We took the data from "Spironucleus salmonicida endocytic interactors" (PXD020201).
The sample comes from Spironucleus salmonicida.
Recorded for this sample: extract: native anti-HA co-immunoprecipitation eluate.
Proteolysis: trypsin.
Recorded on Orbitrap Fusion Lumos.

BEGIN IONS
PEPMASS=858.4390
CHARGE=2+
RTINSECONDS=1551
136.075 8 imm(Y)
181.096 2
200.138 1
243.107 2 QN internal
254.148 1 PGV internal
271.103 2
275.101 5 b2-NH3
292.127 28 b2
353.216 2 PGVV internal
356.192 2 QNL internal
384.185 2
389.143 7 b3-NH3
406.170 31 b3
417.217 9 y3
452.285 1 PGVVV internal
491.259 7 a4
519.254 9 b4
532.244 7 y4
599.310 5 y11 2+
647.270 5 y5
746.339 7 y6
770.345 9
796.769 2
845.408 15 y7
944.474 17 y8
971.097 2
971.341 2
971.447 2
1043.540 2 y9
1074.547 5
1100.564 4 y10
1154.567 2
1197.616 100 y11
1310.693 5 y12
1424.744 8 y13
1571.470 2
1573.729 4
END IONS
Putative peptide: YQNLPGVVVVDDNQR
Conf.: near certain
Chemical formula: C74H118N22O25; Explained intensity: 89%; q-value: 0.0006; Protein match: Inorganic diphosphatase (SS50377_12506, V6LS84); Residues: 294-308; Species: Spironucleus salmonicida; Measured neutral mass: 1714.863 Da; Residues whose order the peaks leave open: Y1-Q2, N13-R15